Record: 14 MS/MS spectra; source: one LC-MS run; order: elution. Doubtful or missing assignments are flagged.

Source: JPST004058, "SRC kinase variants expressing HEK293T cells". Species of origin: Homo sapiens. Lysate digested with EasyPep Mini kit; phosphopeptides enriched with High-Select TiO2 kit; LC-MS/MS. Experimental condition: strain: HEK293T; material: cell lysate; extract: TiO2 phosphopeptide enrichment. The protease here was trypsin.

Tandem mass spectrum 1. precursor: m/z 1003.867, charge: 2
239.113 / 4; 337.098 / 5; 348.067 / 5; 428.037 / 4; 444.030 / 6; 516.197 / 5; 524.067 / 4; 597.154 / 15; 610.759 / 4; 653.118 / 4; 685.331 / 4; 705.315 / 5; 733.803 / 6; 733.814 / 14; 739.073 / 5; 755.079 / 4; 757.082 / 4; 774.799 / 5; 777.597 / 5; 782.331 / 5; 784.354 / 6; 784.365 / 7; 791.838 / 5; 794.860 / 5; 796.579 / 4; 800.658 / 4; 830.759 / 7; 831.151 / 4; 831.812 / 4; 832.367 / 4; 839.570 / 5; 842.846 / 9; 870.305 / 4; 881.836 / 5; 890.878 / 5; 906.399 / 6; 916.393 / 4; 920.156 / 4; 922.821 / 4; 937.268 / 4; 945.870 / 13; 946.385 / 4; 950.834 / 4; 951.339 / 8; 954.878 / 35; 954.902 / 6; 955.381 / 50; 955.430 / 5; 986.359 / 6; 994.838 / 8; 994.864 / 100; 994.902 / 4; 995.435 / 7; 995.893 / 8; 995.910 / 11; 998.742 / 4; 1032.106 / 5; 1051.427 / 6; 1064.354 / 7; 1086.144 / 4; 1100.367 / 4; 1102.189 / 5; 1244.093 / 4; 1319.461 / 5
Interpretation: EDT(ph)DHEEKAS(ph)NEDVTK (50%); EDT(ph)DHEEKASNEDVT(ph)K (40%)
Annotation for the first candidate: y12++ 733.814, y14++ +T(ph)D 881.836, b8 1064.354, b13++ 830.759, y13-H2O++ 782.331, precursor-H3PO4++ 954.878, precursor-H2O++ 994.864, precursor-H3PO4++ 13C 955.381

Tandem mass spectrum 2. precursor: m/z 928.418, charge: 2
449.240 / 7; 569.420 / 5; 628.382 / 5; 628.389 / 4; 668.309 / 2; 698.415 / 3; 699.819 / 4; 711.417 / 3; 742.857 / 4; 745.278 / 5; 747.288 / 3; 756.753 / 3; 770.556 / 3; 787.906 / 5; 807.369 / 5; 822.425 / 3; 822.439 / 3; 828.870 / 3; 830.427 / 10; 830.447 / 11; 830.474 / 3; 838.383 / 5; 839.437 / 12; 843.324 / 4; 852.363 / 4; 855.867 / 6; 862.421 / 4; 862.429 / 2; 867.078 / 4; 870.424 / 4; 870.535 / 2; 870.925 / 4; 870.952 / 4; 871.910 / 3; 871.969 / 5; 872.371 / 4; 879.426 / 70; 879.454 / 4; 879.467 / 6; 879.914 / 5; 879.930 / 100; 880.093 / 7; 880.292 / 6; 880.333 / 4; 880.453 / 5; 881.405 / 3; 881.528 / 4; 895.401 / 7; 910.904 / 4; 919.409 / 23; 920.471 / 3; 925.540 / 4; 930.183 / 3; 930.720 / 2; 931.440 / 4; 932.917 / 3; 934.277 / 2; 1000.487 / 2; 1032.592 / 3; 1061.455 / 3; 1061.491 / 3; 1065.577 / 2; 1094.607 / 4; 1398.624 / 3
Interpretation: LSSLRAS(ph)TSKS(ph)ESSQK (15%); LS(ph)SLRASTSKS(ph)ESSQK (10%); LSS(ph)LRASTSKS(ph)ESSQK (10%); LSSLRAS(ph)TSKSES(ph)SQK (10%); something unlisted (55%)
Annotation for the first candidate: y4 449.240, y6 +S(ph)E 745.278, y9 +TSK 1061.455, b6 628.382, y8-H3PO4 862.429, precursor-H3PO4++ 879.426, precursor-H2O++ 919.409

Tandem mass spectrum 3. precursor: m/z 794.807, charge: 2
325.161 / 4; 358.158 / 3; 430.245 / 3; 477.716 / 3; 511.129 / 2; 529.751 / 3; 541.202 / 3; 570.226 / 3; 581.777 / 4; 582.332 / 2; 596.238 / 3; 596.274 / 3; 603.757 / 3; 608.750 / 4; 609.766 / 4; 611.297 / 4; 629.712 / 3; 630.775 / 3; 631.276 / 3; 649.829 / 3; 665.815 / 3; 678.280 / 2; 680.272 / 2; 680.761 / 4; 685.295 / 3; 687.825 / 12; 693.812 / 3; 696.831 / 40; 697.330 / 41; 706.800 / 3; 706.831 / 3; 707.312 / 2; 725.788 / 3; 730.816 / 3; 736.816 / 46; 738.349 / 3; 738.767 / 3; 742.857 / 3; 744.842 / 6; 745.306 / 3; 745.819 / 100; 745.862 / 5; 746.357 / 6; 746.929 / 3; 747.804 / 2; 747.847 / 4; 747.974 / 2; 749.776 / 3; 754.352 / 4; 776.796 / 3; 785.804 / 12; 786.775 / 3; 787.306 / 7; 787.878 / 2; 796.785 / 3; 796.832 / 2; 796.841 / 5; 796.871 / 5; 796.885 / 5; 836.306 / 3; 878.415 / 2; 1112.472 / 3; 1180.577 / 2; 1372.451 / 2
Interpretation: TES(ph)GYGSESS(ph)LRR (10%); TESGY(ph)GSESS(ph)LRR (10%); T(ph)ESGYGSESS(ph)LRR (10%); TESGY(ph)GSES(ph)SLRR (5%); something unlisted (65%)
Annotation for the first candidate: y4 611.297, y11-H3PO4++ 630.775, precursor-H3PO4++ 745.819, precursor-H2O++ 785.804, y11-H3PO4++ 13C 631.276

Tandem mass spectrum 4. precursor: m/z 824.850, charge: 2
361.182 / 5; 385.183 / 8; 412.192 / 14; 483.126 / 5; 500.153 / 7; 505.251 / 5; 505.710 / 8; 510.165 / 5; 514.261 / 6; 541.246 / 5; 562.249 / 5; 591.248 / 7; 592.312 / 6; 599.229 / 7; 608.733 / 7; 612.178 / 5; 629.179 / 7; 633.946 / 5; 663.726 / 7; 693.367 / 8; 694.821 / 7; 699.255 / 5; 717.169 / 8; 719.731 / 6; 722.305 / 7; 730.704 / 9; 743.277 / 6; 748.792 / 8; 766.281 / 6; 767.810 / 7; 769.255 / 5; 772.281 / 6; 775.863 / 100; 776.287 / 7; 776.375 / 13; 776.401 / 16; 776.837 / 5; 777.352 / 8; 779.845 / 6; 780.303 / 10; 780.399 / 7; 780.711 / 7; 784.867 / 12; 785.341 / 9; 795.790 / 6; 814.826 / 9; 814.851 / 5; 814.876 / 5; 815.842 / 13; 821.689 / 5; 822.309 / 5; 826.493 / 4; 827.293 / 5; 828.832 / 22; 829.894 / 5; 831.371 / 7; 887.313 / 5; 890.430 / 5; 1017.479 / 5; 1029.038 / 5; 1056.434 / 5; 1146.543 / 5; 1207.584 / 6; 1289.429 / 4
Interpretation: RDAS(ph)EETSTSVMQK (85%); something unlisted (15%)
Formula: C61H106N19O30PS
Matched intensity: 30%
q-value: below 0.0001
Annotation: y5 592.312, y6 +T 693.367, y7 +S 780.399, b4 510.165, b4-H3PO4 412.192, b5-H3PO4 541.246, b13-NH3++ 743.277, precursor-H3PO4++ 775.863, precursor-H2O++ 815.842

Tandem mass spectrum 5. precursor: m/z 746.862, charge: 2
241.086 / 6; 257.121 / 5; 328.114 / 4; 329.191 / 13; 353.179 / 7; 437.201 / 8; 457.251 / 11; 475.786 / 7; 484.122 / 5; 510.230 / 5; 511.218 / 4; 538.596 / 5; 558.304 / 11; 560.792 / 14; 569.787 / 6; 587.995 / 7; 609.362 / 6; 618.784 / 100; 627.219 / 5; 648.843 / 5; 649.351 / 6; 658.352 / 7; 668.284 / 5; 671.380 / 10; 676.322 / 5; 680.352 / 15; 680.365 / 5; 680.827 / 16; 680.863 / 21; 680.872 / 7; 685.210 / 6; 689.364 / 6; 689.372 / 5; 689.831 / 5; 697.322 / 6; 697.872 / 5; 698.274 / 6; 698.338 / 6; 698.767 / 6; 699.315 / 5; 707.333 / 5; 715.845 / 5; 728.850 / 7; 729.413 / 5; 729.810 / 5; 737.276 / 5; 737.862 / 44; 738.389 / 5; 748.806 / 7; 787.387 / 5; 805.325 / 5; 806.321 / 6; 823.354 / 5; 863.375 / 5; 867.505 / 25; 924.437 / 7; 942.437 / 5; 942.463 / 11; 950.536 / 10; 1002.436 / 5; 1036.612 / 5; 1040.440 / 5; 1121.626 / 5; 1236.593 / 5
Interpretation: QQTST(ph)PVLTQPGR (90%); QQTS(ph)TPVLTQPGR (5%)
Formula: C59H102N19O24P
Matched intensity: 25%
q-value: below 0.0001
Annotation for the first candidate: y3 +PGR 329.191, y4 +Q 457.251, y5 +T 558.304, y6 +L 671.380, y8 +PV 867.505, y11 +TST(ph) 1236.593, b2 +QQ 257.121, y9-H3PO4 950.536, b7-NH3 805.325, precursor-H3PO4++ 697.872, precursor-H2O++ 737.862

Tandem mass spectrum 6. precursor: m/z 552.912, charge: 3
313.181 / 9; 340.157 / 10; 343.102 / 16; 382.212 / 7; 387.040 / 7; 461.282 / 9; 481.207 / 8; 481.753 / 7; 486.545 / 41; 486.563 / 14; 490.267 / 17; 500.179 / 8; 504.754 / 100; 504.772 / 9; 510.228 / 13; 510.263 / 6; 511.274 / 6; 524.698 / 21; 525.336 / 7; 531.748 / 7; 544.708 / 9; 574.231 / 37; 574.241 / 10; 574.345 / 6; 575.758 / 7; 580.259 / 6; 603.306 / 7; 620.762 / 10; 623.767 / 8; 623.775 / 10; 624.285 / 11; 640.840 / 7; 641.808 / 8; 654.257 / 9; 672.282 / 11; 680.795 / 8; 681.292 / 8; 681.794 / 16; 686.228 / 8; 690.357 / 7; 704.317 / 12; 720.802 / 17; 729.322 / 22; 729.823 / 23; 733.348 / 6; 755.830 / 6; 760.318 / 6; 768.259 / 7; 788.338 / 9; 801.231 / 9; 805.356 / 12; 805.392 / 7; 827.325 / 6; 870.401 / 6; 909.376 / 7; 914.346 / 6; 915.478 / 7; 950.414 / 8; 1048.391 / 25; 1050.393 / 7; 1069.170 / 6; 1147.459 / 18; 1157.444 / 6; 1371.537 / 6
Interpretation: GAAPNVVY(ph)TY(ph)TGKR (99%)
Formula: C67H107N19O26P2
Matched intensity: 40%
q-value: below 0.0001
Annotation: y4 461.282, y5 +Y(ph) 704.317, y6 +T 805.356, y7 +Y(ph) 1048.391, y7++ 524.698, y8 +V 1147.459, y8++ 574.231, y9++ +V 623.767, y10++ +N 680.795, y11++ +P 729.322, y11+++ 486.545, y12+++ +A 510.228, b6 510.263, y6-NH3 788.338, y10-NH3++ 672.282, y11-NH3++ 720.802, y12-H2O++ 755.830, y10++ 13C 681.292, y11++ 13C 729.823

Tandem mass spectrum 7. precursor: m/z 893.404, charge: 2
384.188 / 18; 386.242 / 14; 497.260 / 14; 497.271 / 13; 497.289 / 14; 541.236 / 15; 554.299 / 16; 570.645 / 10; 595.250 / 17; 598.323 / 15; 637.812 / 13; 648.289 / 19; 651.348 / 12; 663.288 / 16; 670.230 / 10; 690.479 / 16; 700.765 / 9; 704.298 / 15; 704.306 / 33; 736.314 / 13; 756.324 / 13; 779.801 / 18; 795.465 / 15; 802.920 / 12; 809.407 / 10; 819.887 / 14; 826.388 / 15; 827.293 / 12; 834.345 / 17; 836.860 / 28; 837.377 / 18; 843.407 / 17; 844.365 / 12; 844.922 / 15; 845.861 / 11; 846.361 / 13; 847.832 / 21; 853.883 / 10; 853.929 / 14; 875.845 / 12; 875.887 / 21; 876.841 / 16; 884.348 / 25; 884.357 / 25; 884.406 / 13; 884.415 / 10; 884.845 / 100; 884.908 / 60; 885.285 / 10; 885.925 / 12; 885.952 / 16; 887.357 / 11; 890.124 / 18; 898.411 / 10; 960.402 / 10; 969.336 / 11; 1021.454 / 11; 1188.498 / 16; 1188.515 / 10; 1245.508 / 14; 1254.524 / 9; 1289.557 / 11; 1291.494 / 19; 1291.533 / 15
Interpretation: LPSAQTPNGTDY(ph)VASGK (45%); LPSAQTPNGTDYVAS(ph)GK (45%)
Annotation for the first candidate: y6 704.298, y11 1188.498, y12 +T 1289.557, y16++ 836.860, b5 497.271, b6 +T 598.323, b8 +PN 809.407, y14-NH3++ 736.314, precursor-H2O++ 884.406, precursor-NH3++ 884.908

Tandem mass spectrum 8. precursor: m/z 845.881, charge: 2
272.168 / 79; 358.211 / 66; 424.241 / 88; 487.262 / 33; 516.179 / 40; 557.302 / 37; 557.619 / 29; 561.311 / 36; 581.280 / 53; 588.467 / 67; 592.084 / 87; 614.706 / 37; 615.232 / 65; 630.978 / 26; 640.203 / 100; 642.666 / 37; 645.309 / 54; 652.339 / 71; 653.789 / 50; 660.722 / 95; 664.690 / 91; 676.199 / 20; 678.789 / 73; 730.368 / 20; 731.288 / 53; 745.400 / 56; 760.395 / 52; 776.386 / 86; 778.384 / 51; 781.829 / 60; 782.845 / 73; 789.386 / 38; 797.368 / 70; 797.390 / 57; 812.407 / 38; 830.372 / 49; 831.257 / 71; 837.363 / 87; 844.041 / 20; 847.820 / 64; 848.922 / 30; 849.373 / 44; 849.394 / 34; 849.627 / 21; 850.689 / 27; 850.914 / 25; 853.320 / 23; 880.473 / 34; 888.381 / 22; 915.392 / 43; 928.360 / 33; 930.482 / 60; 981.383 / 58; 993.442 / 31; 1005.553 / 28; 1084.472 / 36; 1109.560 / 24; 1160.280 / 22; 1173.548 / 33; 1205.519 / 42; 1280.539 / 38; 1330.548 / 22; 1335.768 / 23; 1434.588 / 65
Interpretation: KQTET(ph)EMLYGSAPR (70%); KQT(ph)ETEMLYGSAPR (10%); KQTETEMLY(ph)GSAPR (5%)
Annotation for the first candidate: y2 +PR 272.168, y5 +GSA 487.262, y12 1434.588, y13++ +Q 781.829, b3 +KQT 358.211, b7 928.360, y7-H2O 745.400, b7-H3PO4 830.372, b11-H2O 1330.548, precursor-NH3++ 837.363

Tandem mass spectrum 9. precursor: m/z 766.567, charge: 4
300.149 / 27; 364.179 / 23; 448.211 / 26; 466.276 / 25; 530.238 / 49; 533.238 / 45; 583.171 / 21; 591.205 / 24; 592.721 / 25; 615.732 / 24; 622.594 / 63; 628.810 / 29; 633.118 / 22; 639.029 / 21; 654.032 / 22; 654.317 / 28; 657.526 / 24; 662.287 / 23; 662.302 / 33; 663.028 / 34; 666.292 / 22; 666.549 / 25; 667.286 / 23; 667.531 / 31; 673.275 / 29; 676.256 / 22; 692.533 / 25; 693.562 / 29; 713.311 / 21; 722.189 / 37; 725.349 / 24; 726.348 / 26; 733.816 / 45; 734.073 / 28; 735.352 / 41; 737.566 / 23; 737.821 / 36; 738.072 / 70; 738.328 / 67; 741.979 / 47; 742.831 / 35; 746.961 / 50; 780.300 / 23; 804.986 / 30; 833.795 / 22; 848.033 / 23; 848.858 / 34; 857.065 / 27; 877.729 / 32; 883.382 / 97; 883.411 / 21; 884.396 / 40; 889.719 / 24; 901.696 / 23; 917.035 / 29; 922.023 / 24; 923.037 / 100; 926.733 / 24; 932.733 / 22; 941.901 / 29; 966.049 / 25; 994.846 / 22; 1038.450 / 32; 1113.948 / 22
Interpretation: VAEPGAEATS(ph)STGEES(ph)GSEHPPAVPMHNK (25%); VAEPGAEATSS(ph)TGEES(ph)GSEHPPAVPMHNK (15%); VAEPGAEATS(ph)STGEESGS(ph)EHPPAVPMHNK (15%); VAEPGAEATSS(ph)TGEESGS(ph)EHPPAVPMHNK (10%); something unlisted (35%)
Annotation for the first candidate: y11++ 628.810, y15++ 848.858, y17++ +GE 941.901, y21+++ 780.300, y26+++ 922.023, b7 654.317, b8 +A 725.349, y14-H3PO4++ 735.352

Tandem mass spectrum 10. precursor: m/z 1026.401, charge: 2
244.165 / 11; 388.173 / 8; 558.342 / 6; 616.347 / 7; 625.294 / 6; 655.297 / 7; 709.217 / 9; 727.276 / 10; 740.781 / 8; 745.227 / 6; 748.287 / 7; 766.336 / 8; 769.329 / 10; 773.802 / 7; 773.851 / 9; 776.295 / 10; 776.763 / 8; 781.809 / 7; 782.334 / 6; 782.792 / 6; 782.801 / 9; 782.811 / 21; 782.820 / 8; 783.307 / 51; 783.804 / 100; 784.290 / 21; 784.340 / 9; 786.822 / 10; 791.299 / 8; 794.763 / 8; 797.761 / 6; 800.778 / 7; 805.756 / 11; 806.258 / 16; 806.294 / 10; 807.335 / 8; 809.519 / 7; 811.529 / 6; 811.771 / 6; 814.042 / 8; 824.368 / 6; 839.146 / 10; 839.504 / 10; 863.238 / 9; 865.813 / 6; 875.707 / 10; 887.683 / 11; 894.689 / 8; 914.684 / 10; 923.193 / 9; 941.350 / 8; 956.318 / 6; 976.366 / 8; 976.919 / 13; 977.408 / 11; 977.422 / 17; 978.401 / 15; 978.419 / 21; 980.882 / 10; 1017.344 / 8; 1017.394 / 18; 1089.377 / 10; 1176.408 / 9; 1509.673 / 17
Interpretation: VASETHS(ph)EGSEY(ph)EELPK (45%); VASETHS(ph)EGS(ph)EYEELPK (25%); VASETHSEGS(ph)EY(ph)EELPK (15%)
Annotation for the first candidate: y2 +PK 244.165, y12++ 782.792, y15++ +SET 941.350, b6 625.294, b11-H2O 1176.408, precursor-H3PO4++ 977.408, precursor-H2O++ 1017.394

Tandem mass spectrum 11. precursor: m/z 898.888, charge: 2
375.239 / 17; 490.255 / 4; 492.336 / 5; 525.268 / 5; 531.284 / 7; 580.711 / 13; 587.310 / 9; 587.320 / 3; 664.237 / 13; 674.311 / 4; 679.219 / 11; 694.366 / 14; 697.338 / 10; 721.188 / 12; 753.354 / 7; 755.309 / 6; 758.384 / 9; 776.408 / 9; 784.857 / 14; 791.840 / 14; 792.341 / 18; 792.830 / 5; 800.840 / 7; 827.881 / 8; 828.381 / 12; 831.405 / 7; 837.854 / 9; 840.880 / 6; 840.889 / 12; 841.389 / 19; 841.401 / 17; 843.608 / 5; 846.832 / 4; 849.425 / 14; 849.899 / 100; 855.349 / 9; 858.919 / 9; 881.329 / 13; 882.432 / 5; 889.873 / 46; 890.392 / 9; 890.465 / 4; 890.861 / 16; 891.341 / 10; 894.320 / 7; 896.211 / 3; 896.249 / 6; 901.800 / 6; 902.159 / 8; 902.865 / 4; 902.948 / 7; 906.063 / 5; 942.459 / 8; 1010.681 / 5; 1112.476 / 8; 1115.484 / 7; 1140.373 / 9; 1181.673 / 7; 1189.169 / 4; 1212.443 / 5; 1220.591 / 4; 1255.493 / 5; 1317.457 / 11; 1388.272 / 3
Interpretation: VDNLTY(ph)RTS(ph)PDSLR (45%); VDNLT(ph)YRTS(ph)PDSLR (25%); VDNLTY(ph)RT(ph)SPDSLR (5%); VDNLTYRT(ph)S(ph)PDSLR (5%); something unlisted (20%)
Annotation for the first candidate: y3 +SLR 375.239, y4 +D 490.255, y5 +P 587.310, y7 +TS(ph) 855.349, y12++ 791.840, b5-H2O 525.268, b9-H3PO4 1112.476, precursor-H3PO4++ 849.899, precursor-H2O++ 889.873, y12++ 13C 792.341

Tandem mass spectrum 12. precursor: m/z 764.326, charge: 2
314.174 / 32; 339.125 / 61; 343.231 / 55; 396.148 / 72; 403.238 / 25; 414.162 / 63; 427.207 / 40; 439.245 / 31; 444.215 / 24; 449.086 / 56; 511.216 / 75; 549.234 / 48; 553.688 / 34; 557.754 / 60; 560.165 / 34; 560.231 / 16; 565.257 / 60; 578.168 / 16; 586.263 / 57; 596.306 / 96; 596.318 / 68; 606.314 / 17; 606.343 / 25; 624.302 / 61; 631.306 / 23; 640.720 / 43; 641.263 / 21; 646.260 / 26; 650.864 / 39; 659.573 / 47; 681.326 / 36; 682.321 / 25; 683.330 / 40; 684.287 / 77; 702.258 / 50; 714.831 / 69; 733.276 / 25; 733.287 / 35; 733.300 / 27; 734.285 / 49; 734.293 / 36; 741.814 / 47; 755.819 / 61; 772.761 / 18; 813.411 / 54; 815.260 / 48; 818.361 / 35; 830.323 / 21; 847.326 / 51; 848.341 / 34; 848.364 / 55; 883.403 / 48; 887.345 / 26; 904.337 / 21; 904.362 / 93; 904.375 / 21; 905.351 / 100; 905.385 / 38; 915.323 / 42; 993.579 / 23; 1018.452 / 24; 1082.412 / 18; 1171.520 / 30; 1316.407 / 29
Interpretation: (pyro)-QTGSGPLGNSY(ph)VER (99%)
Formula: C61H95N18O26P
Matched intensity: 36%
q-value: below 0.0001
Annotation: y4 646.260, y5 +S 733.287, y6 +N 847.326, y7 +G 904.362, y9++ +PL 557.754, y10 +G 1171.520, y10++ 586.263, b5 414.162, b6 +P 511.216, b7 +L 624.302, b8 +G 681.326, y6-NH3 830.323, y7-NH3 887.345, y9-NH3++ 549.234, b4-H2O 339.125, b5-H2O 396.148, a7 596.306, precursor-NH3++ 755.819

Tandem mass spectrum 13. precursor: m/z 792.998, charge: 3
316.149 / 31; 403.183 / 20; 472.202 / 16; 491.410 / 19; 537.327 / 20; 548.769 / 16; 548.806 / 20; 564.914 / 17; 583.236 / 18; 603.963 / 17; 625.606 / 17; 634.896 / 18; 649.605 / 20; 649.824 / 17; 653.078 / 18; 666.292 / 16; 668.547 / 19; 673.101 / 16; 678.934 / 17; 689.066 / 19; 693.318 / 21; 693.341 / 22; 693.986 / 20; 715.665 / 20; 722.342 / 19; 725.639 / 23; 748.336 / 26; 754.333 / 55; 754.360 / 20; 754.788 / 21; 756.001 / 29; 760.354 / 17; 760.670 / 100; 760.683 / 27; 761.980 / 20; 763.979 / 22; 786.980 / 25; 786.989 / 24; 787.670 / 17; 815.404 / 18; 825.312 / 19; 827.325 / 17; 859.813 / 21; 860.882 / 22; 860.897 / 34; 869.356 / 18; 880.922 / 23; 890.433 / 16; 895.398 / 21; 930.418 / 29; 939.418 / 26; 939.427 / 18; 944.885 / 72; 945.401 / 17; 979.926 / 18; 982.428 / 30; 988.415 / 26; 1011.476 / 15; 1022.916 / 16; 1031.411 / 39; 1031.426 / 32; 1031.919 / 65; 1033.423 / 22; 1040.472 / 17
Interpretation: SDLSSS(ph)SGSLSLS(ph)HGSSSLEHR (15%); SDLSSS(ph)SGS(ph)LSLSHGSSSLEHR (10%); SDLSSS(ph)SGSLS(ph)LSHGSSSLEHR (10%); SDLSSSSGSLS(ph)LS(ph)HGSSSLEHR (10%); something unlisted (55%)
Annotation for the first candidate: y7 815.404, y16++ 860.882, y19++ +SSS(ph) 1031.411, y20+++ +L 725.639, b3 +SDL 316.149, b4 +S 403.183, b16++ 825.312, b20++ 1033.423, y17-H3PO4++ 895.398, y19-H3PO4++ 982.428, y19-NH3++ 1022.916, b5-H2O 472.202, b17-H2O++ 859.813, precursor-H2O+++ 786.989, y19++ 13C 1031.919

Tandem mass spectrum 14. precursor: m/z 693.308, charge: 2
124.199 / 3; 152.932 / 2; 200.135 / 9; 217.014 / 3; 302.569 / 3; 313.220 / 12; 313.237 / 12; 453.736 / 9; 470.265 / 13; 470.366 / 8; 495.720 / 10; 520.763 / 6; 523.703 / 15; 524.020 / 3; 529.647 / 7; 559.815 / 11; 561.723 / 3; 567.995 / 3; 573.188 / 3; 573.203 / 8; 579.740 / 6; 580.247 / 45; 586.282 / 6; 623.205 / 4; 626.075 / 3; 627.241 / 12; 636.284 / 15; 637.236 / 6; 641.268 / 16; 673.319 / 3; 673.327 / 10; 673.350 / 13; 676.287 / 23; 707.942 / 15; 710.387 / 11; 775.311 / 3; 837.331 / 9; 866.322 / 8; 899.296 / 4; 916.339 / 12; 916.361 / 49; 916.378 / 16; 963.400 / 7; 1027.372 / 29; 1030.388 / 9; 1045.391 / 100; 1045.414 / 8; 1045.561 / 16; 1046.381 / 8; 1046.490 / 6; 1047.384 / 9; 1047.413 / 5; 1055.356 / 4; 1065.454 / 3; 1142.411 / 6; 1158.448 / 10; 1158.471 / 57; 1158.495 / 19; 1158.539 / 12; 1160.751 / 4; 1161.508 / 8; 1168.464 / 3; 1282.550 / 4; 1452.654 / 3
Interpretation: NLLEY(ph)SYFEK (98%)
Formula: C62H89N12O22P
Matched intensity: 34%
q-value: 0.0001
Annotation: y4 586.282, y5 +S 673.319, y6 +Y(ph) 916.339, y7 +E 1045.391, y8 +L 1158.471, y8++ 579.740, y9++ +L 636.284, b4 470.265, b7 +Y(ph)SY 963.400, y7-H2O 1027.372, a3 313.220